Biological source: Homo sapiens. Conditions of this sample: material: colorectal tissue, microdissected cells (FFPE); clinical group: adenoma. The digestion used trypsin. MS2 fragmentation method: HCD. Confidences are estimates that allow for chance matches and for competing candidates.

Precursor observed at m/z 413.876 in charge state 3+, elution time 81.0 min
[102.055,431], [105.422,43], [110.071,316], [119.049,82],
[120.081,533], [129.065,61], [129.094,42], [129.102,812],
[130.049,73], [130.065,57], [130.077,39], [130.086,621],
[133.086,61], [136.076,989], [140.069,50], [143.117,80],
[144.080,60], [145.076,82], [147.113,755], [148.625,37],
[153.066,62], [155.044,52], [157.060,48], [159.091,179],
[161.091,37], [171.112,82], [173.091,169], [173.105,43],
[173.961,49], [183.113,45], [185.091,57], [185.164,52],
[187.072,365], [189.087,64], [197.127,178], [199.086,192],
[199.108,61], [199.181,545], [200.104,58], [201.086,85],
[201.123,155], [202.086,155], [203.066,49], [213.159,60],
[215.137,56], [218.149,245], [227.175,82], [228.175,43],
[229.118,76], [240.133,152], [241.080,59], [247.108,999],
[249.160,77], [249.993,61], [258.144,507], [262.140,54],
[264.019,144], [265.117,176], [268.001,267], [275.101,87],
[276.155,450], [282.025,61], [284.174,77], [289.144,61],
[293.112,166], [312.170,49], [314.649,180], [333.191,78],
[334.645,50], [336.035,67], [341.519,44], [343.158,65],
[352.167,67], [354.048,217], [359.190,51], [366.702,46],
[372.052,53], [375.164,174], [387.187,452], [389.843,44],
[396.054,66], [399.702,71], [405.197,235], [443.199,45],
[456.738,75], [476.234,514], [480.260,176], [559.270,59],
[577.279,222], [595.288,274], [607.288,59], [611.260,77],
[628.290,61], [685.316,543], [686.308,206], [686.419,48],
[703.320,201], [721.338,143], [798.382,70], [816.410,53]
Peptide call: EYLLGSTAEEK - high, 99%
Elemental formula: C54H86N12O21
Monoisotopic mass: 1238.6030 Da
Share of listed intensity explained: 42%
Bonds covered: 7 of 10
From protein: Eukaryotic translation elongation factor 1 epsilon-1 (EEF1E1, O43324)
Neutral mass: 1238.606 Da
Order taken from the database: E1-Y2, G5-S6
Interpreted peaks: a1 = 102.055, y1-H2O = 129.102, y1-NH3 = 130.086, imm Y = 136.076, y1 = 147.113, y2-H2O = 258.144, a2 = 265.117, b2-H2O = 275.101, y2 = 276.155, y5++ = 289.144, b2 = 293.112, y7-H2O++ = 352.167, int. LGST = 359.190, y3-H2O = 387.187, y3 = 405.197, y4 = 476.234, y5-H2O = 559.270, y5 = 577.279, y7-H2O = 703.320, y7 = 721.338, y8-H2O = 816.410